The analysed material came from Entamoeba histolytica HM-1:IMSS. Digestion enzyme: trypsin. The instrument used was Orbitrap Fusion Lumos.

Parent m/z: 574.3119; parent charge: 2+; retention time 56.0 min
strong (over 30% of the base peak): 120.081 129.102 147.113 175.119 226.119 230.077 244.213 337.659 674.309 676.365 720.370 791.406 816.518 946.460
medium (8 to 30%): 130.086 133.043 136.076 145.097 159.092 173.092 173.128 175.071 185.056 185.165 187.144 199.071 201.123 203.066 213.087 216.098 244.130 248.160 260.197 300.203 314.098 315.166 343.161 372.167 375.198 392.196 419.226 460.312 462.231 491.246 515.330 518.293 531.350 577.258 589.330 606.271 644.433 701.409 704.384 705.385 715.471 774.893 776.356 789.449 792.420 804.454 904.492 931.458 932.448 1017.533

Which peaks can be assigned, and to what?
147.113 -> y1 | 419.226 -> y4 | 518.293 -> y5 | 589.330 -> y6 | 720.370 -> y7 | 791.406 -> y8 | 904.492 -> y9 | 244.130 -> b3 | 129.102 -> y1-H2O | 130.086 -> y1-NH3 | 226.119 -> b3-H2O

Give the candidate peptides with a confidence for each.
GSVIAMAVNASK
Chance of being right: 0.99

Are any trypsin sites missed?
There are none.